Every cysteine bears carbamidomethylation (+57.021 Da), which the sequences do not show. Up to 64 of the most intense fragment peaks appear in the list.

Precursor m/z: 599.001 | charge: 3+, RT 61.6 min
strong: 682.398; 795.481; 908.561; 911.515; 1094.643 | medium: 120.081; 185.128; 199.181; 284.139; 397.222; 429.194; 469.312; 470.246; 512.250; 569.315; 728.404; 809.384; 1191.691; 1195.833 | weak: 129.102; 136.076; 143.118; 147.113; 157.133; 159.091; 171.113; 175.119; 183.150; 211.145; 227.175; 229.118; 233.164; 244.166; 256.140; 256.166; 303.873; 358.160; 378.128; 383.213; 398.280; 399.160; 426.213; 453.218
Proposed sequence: ILFDDPWLILVSHAR (very strong, 99%)
Modified residues: none
Formula: C86H131N21O21
Bonds covered: 10 of 14
Neutral mass: 1793.981 Da
Marked peaks: 120.081 [immonium F] | 159.091 [immonium W] | 175.119 [y1] | 199.181 [a2] | 227.175 [b2] | 284.139 [internal PW] | 378.128 [internal FDD] | 383.213 [y3] | 397.222 [internal PWL] | 453.218 [y4-NH3] | 470.246 [y4] | 512.250 [internal DPWL] | 569.315 [y5] | 682.398 [y6] | 795.481 [y7] | 908.561 [y8] | 1094.643 [y9] | 1191.691 [y10]

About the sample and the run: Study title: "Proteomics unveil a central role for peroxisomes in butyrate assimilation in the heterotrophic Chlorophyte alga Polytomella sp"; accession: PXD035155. Species: Polytomella sp. SAG 198.80. Conditions of this sample: strain: SAG 198.80; material: cells; medium: HAP medium with acetate (1 gC/L); time: exponential growth phase. Digested with trypsin. Which instrument? Q Exactive HF.